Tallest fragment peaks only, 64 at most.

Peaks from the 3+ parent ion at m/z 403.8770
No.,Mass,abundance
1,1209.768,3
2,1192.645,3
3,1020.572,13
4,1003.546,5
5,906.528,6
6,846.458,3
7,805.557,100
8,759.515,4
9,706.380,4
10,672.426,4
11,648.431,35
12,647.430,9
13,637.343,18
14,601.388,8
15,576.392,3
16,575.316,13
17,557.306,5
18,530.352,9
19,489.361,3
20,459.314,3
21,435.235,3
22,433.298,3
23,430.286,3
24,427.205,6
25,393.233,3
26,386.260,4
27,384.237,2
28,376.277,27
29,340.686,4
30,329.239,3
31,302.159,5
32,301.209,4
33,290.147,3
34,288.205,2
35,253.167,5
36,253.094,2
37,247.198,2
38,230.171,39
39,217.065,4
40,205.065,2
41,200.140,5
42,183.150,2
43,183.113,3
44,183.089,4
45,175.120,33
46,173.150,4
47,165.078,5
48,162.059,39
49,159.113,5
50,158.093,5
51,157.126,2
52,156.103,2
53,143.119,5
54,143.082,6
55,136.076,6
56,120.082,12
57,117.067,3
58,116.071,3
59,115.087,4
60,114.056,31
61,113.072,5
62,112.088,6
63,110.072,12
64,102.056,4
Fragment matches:
110.072	immonium H
112.088	immonium R-NH3
158.093	y1-NH3+
162.059	a1+
175.120	y1+
290.147	y2+
384.237	internal NLR
427.205	y3+
637.343	y5+
906.528	y7+
1003.546	y8-NH3+
1020.572	y8+
Plausible peptides:
1) (ac)-M(ox)NLRPLHDR | tentative, 60%
2) (ac)-M(ox)NIRPLHDR | tentative, 40%
The sequence fits with Ile and with Leu.
Observed mass: 1208.609 Da

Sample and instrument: Species sampled: Cupriavidus necator H16. Sample conditions: strain: H16; material: cells. The enzyme used for digestion was trypsin. Data were collected on Q Exactive. Processing: isotope clusters collapsed and converted to charge 1; other peaks left as measured.